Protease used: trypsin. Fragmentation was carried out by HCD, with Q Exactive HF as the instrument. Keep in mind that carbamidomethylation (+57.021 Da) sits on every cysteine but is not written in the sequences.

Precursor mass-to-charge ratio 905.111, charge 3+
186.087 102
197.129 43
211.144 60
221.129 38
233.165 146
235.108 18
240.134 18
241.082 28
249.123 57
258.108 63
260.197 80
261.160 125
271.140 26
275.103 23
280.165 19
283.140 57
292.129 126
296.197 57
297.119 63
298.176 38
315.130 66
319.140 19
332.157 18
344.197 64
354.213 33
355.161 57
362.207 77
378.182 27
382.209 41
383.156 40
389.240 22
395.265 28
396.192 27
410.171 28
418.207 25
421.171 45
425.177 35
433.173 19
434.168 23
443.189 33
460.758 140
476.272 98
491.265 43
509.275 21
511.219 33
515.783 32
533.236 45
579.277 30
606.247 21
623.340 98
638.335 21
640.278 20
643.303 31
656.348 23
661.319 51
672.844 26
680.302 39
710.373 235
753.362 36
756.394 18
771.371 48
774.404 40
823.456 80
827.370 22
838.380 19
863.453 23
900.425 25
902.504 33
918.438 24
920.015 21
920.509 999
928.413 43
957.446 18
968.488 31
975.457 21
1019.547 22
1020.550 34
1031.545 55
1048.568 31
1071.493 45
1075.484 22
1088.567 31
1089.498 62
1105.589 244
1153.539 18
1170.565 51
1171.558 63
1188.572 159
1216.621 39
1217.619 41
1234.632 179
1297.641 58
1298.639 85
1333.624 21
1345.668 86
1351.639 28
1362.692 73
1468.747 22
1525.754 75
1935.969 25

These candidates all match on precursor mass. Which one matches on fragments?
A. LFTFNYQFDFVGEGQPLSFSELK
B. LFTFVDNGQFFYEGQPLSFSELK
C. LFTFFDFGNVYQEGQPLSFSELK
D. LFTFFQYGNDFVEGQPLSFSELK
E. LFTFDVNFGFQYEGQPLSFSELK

Choice C (LFTFFDFGNVYQEGQPLSFSELK). Series b and y, matched ions: 14 for A, 14 for B, 23 for C, 15 for D and 16 for E.

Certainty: 0.99
Marked peaks: 211.14 int PL, 221.13 int FT-CO, 233.17 a2, 235.11 int SF, 249.12 int FT, 258.11 int QE, 260.20 y2, 261.16 b2, 271.14 int GNV, 280.17 int PLS-H2O, 292.13 int YQ, 297.12 int QEG-H2O, 298.18 int PLS, 315.13 int QEG, 319.14 int FGN, 344.20 b3-H2O, 362.21 b3, 378.18 int FTF-H2O, 389.24 y3, 396.19 int FTF, 410.17 int FFD, 418.21 int FGNV, 421.17 int YQE, 434.17 int DFGN, 443.19 int QEGQ, 460.76 y8++, 476.27 y4, 491.27 b4-H2O, 509.28 b4, 511.22 int TFFD, 515.78 y9-H2O++, 623.34 y5, 638.34 b5-H2O, 656.35 b5, 661.32 int PLSFSE, 672.84 y12-H2O++, 710.37 y6, 753.36 b6-H2O, 771.37 b6, 823.46 y7, 900.43 b7-H2O, 902.50 y8-H2O, 918.44 b7, 920.51 y8, 957.45 b8-H2O, 975.46 b8, 1031.55 y9-NH3, 1048.57 y9, 1071.49 b9-H2O, 1088.57 y10-NH3, 1089.50 b9, 1105.59 y10, 1170.57 b10-H2O, 1188.57 b10, 1216.62 y11-H2O, 1217.62 y11-H2O 13C, 1234.63 y11, 1333.62 b11-H2O, 1345.67 y12-NH3, 1351.64 b11, 1362.69 y12, 1525.75 y13
Another precursor seems to contribute: ANPVPVVVPIGAEDGFQGVVDLLEM(ox)K/3 at m/z 903.81, with 186.09 b2, 283.14 b3, 382.21 b4, 863.45 y7, 1019.55 y9